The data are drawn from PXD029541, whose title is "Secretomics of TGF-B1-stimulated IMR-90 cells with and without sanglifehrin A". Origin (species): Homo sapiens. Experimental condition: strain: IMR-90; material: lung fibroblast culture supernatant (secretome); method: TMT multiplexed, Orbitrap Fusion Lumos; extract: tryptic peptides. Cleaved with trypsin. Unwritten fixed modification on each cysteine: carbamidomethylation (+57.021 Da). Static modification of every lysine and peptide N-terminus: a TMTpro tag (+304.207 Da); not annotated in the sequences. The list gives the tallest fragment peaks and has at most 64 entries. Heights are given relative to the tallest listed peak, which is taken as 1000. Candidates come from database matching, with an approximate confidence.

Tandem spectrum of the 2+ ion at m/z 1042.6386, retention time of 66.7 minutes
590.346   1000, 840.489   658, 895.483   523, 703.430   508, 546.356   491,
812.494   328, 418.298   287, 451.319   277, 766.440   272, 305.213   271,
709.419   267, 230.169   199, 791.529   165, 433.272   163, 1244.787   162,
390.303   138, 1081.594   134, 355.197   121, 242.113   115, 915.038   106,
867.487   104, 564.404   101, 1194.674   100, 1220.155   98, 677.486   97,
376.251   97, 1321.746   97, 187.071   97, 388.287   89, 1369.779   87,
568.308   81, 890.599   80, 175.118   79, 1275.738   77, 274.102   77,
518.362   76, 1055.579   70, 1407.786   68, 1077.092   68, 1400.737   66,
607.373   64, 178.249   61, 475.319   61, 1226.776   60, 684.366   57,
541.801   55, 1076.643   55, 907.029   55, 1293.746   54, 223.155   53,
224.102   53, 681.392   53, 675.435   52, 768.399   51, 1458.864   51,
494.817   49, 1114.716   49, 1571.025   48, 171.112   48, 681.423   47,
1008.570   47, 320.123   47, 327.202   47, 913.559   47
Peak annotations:
y1 451.319
y2 564.404
y3 677.486
y4 791.529
y5 890.599
y8 1244.787
b1 418.298
b2 475.319
b3 590.346
b4 703.430
b5 840.489
b7 1081.594
b8 1194.674
b9 1293.746
b10 1407.786
y7-17 1114.716
b9-18 1275.738
a1 390.303
a4 675.435
a5 812.494
internal P(ox)Q 242.113
internal IVN 327.202
internal P(ox)QI 355.197
internal P(ox)QIVN 568.308
internal P(ox)QIVNL 681.392
tag ion 305.213
Matches: {"IGDLHP(ox)QIVNLLK": "likely, 75%"}